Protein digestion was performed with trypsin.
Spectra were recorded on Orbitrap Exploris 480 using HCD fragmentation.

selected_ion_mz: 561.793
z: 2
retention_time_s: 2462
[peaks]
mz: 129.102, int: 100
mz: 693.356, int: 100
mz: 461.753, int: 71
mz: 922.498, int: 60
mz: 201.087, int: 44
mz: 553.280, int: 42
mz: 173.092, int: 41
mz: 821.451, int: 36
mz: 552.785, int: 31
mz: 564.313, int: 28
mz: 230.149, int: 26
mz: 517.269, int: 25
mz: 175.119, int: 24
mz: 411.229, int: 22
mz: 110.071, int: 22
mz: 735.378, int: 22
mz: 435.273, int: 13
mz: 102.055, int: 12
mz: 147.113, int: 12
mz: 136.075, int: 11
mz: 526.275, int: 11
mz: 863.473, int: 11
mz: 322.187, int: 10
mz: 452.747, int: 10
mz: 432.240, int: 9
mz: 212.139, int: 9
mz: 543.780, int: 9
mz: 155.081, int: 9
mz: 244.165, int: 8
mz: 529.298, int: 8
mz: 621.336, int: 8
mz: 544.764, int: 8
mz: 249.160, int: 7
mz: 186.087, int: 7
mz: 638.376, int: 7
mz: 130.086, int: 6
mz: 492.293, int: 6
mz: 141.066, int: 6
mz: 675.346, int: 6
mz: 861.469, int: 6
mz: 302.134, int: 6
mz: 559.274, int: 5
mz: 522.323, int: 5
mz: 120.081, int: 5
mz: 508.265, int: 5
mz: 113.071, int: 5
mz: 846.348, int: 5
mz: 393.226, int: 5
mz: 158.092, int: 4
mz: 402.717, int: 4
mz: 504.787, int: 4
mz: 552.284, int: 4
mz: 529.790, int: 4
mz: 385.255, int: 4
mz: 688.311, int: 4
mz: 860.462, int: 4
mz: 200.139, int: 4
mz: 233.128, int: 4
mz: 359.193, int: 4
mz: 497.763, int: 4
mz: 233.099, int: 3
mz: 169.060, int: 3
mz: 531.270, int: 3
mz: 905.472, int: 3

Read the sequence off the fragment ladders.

Precursor at m/z 561.793 and 2+, hence neutral mass 1121.571 Da.

For the y series, read from the C-terminus and start from water plus a proton (19.018):
y1 175.119: +156.101 = R
y2 322.187: +147.068 = F
y3 435.273: +113.086 = L/I
y4 564.313: +129.040 = E
y5 693.356: +129.043 = E
y6 821.451: +128.095 = K
y7 922.498: +101.047 = T
Remainder from the last y ion to MH+: 200.08 = perhaps A + E (order unknown)

b ladder, read from the N-terminal end, beginning with a proton (1.007):
b2 201.087: +200.080 = perhaps A + E (order unknown)
b3 302.134: +101.047 = T
b5 559.274: +257.140 = perhaps E + K, or R + T (order unknown)
b6 688.311: +129.037 = E
What is left from the last b ion to MH+ less water: 416.26 = an unassigned stretch

That gives <200.080>TKEELFR; these steps do not settle the rest. L stands for leucine or isoleucine, which have the same mass.

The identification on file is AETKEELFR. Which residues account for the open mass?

AE accounts for the 200.080 gap (calc. 200.080).
Whole peptide: calculated 1121.572 Da, measured 1121.571.

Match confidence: confident
Fragment annotation: y(1) 175.119, y(2) 322.187, y(3) 435.273, y(4) 564.313, y(5) 693.356, y(6) 821.451, y(6) 2+ 411.229, y(7) 922.498, y(7) 2+ 461.753, y(8) 2+ 526.275, b(2) 201.087, b(3) 302.134, b(5) 559.274, b(6) 688.311, y(1)-NH3 158.092, y(5)-H2O 675.346, y(6)-NH3 2+ 402.717, y(7)-NH3 905.472, y(7)-H2O 2+ 452.747, y(8)-H2O 2+ 517.269, a(2) 173.092, precursor-H2O 2+ 552.785, precursor-NH3 2+ 553.280, int(TK-H2O) 212.139, int(TK) 230.149, int(ETK) 359.193, immonium E 102.055, immonium F 120.081
Apparently also in the isolation window: EMKNEVAFR, 2+, precursor 562.28. Ions: y(3) 393.226, y(4) 492.293, y(5) 621.336, y(6) 735.378, y(7) 863.473